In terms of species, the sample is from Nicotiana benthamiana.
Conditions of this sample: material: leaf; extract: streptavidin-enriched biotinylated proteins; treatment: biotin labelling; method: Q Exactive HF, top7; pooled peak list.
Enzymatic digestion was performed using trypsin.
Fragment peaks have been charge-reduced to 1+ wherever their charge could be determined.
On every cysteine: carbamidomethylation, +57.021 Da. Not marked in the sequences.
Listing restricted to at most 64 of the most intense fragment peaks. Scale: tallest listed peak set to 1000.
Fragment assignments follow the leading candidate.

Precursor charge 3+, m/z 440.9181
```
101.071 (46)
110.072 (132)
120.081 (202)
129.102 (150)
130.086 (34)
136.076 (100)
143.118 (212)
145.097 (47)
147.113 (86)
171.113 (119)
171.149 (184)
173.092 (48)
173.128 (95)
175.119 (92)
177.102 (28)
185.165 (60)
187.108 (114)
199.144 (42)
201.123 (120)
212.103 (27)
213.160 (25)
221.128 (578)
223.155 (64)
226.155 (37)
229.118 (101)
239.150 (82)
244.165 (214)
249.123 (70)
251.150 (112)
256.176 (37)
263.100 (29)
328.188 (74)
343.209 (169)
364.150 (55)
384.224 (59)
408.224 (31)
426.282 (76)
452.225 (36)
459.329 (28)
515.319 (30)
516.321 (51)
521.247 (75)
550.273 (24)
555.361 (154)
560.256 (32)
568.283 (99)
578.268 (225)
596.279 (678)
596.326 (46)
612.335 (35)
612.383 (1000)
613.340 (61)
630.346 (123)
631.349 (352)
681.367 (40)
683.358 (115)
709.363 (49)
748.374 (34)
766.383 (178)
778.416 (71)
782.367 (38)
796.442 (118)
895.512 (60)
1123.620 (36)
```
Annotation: immonium H = 110.072, int LG-CO = 143.118, int LG = 171.113, int LV-CO = 185.165, y2+ = 187.108, int LV = 213.160, a2+ = 223.155, b2+ = 251.150, int VR = 256.176, y3+ = 343.209, int GLVR = 426.282, b5+ = 452.225, b6-H2O+ = 521.247, y5+ = 555.361, a7+ = 568.283, b7-H2O+ = 578.268, b7+ = 596.279, y6+ = 612.383, a8+ = 681.367, b8+ = 709.363, b9-H2O+ = 748.374, b9+ = 766.383
ID: HLGSGSGLGLVRPA
Estimated probability: 0.99
Mods: none
Molecular formula: C57H97N19O17
Theoretical neutral mass: 1319.7310 Da
Matched intensity: 49%
Cleavages seen: 7 of 13
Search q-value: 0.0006